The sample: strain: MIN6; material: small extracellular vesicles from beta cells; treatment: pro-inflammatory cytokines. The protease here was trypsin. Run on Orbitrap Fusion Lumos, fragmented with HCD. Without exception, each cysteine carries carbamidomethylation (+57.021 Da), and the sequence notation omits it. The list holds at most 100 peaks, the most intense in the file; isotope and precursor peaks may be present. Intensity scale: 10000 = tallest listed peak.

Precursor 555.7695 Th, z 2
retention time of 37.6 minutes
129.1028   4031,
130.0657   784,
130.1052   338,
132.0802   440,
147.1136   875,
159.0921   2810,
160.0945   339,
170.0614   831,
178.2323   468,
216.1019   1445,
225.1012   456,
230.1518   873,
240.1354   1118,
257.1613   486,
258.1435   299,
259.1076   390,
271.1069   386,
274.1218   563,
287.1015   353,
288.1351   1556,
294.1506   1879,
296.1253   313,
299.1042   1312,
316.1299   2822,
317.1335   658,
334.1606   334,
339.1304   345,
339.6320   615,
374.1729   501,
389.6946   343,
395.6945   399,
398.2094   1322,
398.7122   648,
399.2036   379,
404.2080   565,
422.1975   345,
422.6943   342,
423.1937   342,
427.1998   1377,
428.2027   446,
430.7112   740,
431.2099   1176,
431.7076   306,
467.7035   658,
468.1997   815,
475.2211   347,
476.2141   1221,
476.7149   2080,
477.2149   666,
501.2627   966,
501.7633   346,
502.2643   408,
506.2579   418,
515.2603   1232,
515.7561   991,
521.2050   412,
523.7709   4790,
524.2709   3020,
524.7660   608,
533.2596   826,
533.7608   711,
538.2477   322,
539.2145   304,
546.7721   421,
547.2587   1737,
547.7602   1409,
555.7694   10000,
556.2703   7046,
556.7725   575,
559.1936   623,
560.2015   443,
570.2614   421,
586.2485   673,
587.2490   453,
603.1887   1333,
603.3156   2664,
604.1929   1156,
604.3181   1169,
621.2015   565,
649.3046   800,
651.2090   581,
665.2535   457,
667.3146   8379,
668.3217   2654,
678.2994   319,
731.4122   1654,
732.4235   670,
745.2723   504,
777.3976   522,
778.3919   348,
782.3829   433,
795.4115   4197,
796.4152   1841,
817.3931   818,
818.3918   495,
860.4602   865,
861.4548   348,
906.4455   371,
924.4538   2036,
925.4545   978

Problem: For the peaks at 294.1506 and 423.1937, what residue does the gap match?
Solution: The observed gap, 129.0431, agrees with the residue mass of glutamate (E), 129.0426.

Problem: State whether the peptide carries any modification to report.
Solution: Reportable modification: yes; oxidation on M7.

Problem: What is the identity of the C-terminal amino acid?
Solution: Lysine (K)

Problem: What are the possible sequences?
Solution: WEKPFEM[+15.9949]K - confident

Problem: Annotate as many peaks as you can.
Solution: 555.7694 = prec(2+), 667.3146 = y5, 556.2703 = prec(2+)+i, 523.7709 = prec-64(2+), 795.4115 = y6, 129.1028 = y1-18, 524.2709 = prec-64(2+)+i, 316.1299 = b2, 159.0921 = imm(W), 603.3156 = y5-64, 668.3217 = y5+i, 924.4538 = y7, 294.1506 = y2, 796.4152 = y6+i, 547.2587 = prec-17(2+), 731.4122 = y6-64, 288.1351 = a2, 547.7602 = prec-17(2+)+i, 427.1998 = b3-17, 398.2094 = y6(2+), 604.3181 = y5-64+i, 925.4545 = y7+i, 147.1136 = y1, 230.1518 = y2-64, 860.4602 = y7-64, 817.3931 = b6, 649.3046 = y5-18, 317.1335 = b2+i, 398.7122 = y6(2+)+i, 556.7725 = prec(2+)+2i, 777.3976 = y6-18, 374.1729 = PFE internal, 818.3918 = b6+i, 428.2027 = b3-17+i, 570.2614 = y4, 906.4455 = y7-18, 389.6946 = y6-17(2+), 423.1937 = y3, 160.0945 = imm(W)+i, 130.1052 = y1-18+i, 334.1606 = y5(2+)

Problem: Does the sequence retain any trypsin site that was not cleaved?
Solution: No missed sites.

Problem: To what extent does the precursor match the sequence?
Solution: Theoretical m/z 555.7681; mass error +2.6 ppm.